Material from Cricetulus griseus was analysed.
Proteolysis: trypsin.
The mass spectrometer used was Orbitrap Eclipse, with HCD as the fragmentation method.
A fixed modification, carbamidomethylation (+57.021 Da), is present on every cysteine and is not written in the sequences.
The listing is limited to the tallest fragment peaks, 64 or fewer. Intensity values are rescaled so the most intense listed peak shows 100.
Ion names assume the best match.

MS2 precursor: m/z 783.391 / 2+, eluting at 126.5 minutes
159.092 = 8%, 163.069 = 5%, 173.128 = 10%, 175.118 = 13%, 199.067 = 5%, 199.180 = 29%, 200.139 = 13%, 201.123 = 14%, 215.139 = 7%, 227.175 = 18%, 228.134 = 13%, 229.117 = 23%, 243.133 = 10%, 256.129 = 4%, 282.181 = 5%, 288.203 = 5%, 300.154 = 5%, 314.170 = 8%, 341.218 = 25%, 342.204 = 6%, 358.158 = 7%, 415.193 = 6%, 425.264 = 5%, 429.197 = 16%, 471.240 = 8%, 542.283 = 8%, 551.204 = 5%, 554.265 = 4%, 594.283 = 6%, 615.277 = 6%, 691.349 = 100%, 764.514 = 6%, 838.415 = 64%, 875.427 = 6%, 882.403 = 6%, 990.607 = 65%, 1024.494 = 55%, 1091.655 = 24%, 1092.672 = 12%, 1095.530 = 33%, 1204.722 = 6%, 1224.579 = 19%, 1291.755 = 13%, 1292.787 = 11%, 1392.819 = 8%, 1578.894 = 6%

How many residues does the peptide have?
Its length is 14 residues.

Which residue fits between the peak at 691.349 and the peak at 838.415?
Here the gap is 147.066, a match for phenylalanine (F) with its residue mass of 147.068.

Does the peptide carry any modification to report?
No.

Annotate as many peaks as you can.
175.118,y1 +R
691.349,y7
838.415,y8 +F
1024.494,y9 +W
1095.530,y10 +A
1224.579,y11 +E
229.117,b2 +LD
342.204,b3 +L
471.240,b4 +E
542.283,b5 +A
875.427,b7 +WF
201.123,a2
215.139,int LE-CO
243.133,int LE
314.170,int LEA
358.158,int DLE
429.197,int DLEA
159.092,imm W

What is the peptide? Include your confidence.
{"LDLEAWFPGSGAFR": "secure, 99%"}
Probably co-isolated: LINLSEVDATSLTPELLLHIR/3 at m/z 783.11, with b2 227.175, y2 288.203, b3 341.218, y6 764.514, y8 990.607, y9 1091.655, y12 1392.819